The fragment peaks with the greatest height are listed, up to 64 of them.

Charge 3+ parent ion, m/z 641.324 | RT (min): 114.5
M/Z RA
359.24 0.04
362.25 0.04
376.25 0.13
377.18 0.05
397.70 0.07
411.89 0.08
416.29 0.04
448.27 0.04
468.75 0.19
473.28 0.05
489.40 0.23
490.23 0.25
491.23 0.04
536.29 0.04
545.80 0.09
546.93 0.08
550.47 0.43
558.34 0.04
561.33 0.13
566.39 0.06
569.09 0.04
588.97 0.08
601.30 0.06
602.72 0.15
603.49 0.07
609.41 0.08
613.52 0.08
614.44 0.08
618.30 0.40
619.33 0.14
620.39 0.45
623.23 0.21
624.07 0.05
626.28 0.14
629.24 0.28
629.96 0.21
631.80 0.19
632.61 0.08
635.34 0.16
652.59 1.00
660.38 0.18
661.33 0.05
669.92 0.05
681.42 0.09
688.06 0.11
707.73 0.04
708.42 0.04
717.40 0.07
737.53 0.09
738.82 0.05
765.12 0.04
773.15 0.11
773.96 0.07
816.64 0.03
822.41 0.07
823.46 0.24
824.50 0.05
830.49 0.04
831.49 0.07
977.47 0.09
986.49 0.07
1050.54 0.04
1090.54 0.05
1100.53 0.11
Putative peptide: (+229.16)-HSGDPVNYYVDTAVR 99%
PTMs: a TMT 6/10/11-plex tag on the N-terminus; Molecular formula: C82[13C]4H129N22[15N]O27; Share of listed intensity explained: 28%; Backbone bonds with an ion: 8 of 14; Specificity: one end was not made by the enzyme; Residues whose order the peaks leave open: H1-D4, T12-R15
Peak annotations: 550.47 = b8(2+), 823.46 = y7, 631.80 = b9(2+), 468.75 = b7(2+), 660.38 = y6, 635.34 = precursor-H2O(3+), 626.28 = b4, 561.33 = y5, 1100.53 = y9, 681.42 = b10(2+), 822.41 = b6, 986.49 = y8, 824.50 = y7 iso1, 738.82 = b11(2+), 661.33 = y6 iso1, 362.25 = b5(2+)

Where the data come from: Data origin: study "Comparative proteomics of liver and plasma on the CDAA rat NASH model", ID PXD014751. Sample organism: Rattus norvegicus. Sample conditions: strain: Han Wistar (RjHan:WI); time: 12 weeks on diet; diet: CDAA and CSAA animals mixed in one TMT plex. Proteolysis: trypsin. Data were collected with CID fragmentation on Orbitrap Fusion Lumos. Fragments were measured at unit resolution, so match them within 0.5 m/z.